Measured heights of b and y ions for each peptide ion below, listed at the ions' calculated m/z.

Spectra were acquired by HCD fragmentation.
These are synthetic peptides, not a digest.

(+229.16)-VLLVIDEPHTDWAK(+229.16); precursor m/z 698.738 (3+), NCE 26
• 1083.578=5 "y7"
• 1011.629=47 "b7"
• 986.526=5 "y6"
• 882.586=33 "b6"
• 859.969=8 "b13^2+"
• 849.467=28 "y5"
• 826.946=3 "y12^2+"
• 824.451=9 "b12^2+"
• 770.404=3 "y11^2+"
• 767.559=6 "b5"
• 748.419=21 "y4"
• 731.411=31 "b11^2+"
• 720.870=3 "y10^2+"
• 673.898=20 "b10^2+"
• 664.328=3 "y9^2+"
• 654.475=15 "b4"
• 633.392=23 "y3"
• 623.374=28 "b9^2+"
• 606.814=29 "y8^2+"
• 555.407=7 "b3"
• 542.293=100 "y7^2+"
• 493.766=14 "y6^2+"
• 447.313=18 "y2"
• 442.323=4 "b2"
• 376.276=12 "y1"
• 329.239=6 "b1"

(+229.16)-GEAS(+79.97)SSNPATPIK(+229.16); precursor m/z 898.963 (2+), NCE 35
• 1143.657=3 "y9"
• 1110.467=1 "b9"
• 1056.625=2 "y8"
• 969.593=3 "y7"
• 942.377=6 "b7"
• 855.550=33 "y6"
• 758.497=3 "y5"
• 687.460=21 "y4"
• 586.413=100 "y3"
• 489.360=4 "y2"
• 487.271=14 "b3"
• 416.234=24 "b2"
• 376.276=78 "y1"
• 287.192=8 "b1"

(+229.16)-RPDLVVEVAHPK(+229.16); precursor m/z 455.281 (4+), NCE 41
• 1208.720=2 "b9"
• 1137.683=3 "b8"
• 1038.615=26 "b7"
• 909.572=6 "b6"
• 810.503=11 "b5"
• 711.435=6 "b4"
• 681.424=1 "y4"
• 610.387=2 "y3"
• 604.864=4 "b9^2+"
• 598.351=8 "b3"
• 569.345=15 "b8^2+"
• 519.811=100 "b7^2+"
• 473.328=90 "y2"
• 405.755=26 "b5^2+"
• 386.271=6 "b1"
• 376.276=50 "y1"
• 356.221=13 "b4^2+"
• 305.697=2 "y3^2+"
• 299.679=48 "b3^2+"
• 237.168=13 "y2^2+"
• 193.639=1 "b1^2+"

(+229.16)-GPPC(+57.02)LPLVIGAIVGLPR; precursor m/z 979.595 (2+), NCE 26
• 1687.018=8 "b15"
• 1671.998=23 "y16"
• 1574.945=17 "y15"
• 1573.934=2 "b14"
• 1516.912=6 "b13"
• 1417.844=5 "b12"
• 1317.862=9 "y13"
• 1304.760=6 "b11"
• 1233.723=3 "b10"
• 1204.778=66 "y12"
• 1176.701=9 "b9"
• 1107.725=2 "y11"
• 1063.617=14 "b8"
• 994.641=6 "y10"
• 964.549=8 "b7"
• 895.572=13 "y9"
• 836.503=100 "y16^2+"
• 787.976=4 "y15^2+"
• 782.488=13 "y8"
• 754.412=42 "b5"
• 725.467=2 "y7"
• 654.430=2 "y6"
• 641.328=14 "b4"
• 541.346=5 "y5"
• 442.277=7 "y4"
• 385.256=3 "y3"
• 384.244=12 "b2"
• 287.192=34 "b1"
• 272.172=11 "y2"
• 175.119=2 "y1"

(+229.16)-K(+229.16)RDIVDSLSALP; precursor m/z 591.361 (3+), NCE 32
• 829.006=33 "b11^2+"
• 772.464=100 "b10^2+"
• 736.945=42 "b9^2+"
• 693.429=7 "b8^2+"
• 636.887=6 "b7^2+"
• 593.371=16 "b6^2+"
• 535.858=1 "b5^2+"
• 429.782=4 "b3^2+"
• 229.155=5 "y2"
• 116.071=40 "y1"

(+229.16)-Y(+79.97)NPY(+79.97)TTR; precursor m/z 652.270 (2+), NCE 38
• 1129.421=8 "b6"
• 1028.373=4 "b5"
• 927.325=19 "b4"
• 831.340=21 "y6"
• 717.297=41 "y5"
• 684.296=11 "b3"
• 587.243=100 "b2"
• 473.200=37 "b1"
• 377.214=31 "y3"
• 276.167=23 "y2"
• 175.119=73 "y1"

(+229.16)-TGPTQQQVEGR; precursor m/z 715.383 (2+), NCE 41
• 1198.627=5 "b9"
• 1099.549=47 "y10"
• 1069.584=8 "b8"
• 1042.528=23 "y9"
• 970.516=31 "b7"
• 945.475=8 "y8"
• 844.427=13 "y7"
• 842.457=37 "b6"
• 716.369=43 "y6"
• 714.398=55 "b5"
• 588.310=15 "y5"
• 586.340=43 "b4"
• 485.292=3 "b3"
• 460.251=15 "y4"
• 388.239=46 "b2"
• 361.183=18 "y3"
• 331.218=49 "b1"
• 232.140=100 "y2"
• 175.119=48 "y1"

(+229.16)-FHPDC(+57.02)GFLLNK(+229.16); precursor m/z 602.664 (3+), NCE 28
• 1203.582=1 "b8"
• 1090.498=4 "b7"
• 1080.607=2 "y7"
• 943.429=2 "b6"
• 920.577=3 "y6"
• 863.555=2 "y5"
• 726.377=3 "b4"
• 716.487=17 "y4"
• 715.858=3 "b10^2+"
• 658.837=10 "b9^2+"
• 646.847=10 "y9^2+"
• 603.403=49 "y3"
• 602.295=60 "b8^2+"
• 545.753=100 "b7^2+"
• 540.807=1 "y7^2+"
• 514.298=27 "b2"
• 490.319=69 "y2"
• 472.218=46 "b6^2+"
• 443.708=11 "b5^2+"
• 377.239=2 "b1"
• 376.276=15 "y1"
• 363.692=15 "b4^2+"
• 358.747=3 "y4^2+"
• 302.205=3 "y3^2+"

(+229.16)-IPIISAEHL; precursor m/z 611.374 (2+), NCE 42
• 953.587=17 "b7"
• 879.493=4 "y8"
• 824.544=15 "b6"
• 753.507=23 "b5"
• 669.357=2 "y6"
• 666.475=20 "b4"
• 556.273=4 "y5"
• 553.391=51 "b3"
• 545.827=2 "b8^2+"
• 469.241=3 "y4"
• 440.307=10 "b2"
• 398.203=3 "y3"
• 343.254=100 "b1"
• 269.161=58 "y2"
• 132.102=2 "y1"

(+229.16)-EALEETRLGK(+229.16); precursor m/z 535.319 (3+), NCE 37
• 902.467=5 "b6"
• 801.419=41 "b5"
• 672.377=47 "b4"
• 623.372=16 "y9^2+"
• 587.853=5 "y8^2+"
• 546.381=32 "y3"
• 543.334=23 "b3"
• 531.311=7 "y7^2+"
• 529.788=9 "b7^2+"
• 466.790=15 "y6^2+"
• 433.297=46 "y2"
• 430.250=16 "b2"
• 402.269=100 "y5^2+"
• 376.276=17 "y1"
• 359.213=15 "b1"
• 351.745=4 "y4^2+"